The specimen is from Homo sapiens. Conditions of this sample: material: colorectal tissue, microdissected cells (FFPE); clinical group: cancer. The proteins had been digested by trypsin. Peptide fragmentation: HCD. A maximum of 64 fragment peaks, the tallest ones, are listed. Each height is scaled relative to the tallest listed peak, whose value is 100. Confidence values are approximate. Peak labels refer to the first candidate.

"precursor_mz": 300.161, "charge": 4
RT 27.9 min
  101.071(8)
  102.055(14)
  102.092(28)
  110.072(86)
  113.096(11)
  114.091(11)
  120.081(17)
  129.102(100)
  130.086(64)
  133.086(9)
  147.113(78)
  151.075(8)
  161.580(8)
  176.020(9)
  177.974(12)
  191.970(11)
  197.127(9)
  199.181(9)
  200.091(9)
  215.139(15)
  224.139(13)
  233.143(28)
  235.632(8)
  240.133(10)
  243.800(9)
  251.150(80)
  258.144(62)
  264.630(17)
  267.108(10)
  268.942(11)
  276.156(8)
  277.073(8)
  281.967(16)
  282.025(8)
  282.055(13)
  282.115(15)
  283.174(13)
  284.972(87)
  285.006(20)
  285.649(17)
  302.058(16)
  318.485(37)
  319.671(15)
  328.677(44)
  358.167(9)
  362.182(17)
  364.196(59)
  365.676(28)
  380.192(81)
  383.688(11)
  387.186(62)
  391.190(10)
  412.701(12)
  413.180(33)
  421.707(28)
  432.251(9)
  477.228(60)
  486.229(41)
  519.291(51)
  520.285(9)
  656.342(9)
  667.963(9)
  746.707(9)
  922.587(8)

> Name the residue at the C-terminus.
The residue is lysine (K).

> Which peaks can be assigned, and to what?
147.113,y1
276.156,y2
432.251,y3
519.291,y4
656.342,y5
328.677,y5^2+
364.196,y6^2+
421.707,y7^2+
486.229,y8^2+
362.182,y9^3+
383.688,b7^2+
129.102,y1-18
130.086,y1-17
258.144,y2-18
319.671,y5-18^2+
412.701,y7-18^2+
477.228,y8-18^2+
199.181,a2
102.055,imm(E)
110.072,imm(H)

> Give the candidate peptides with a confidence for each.
ILEDAHSREK
How sure: 0.99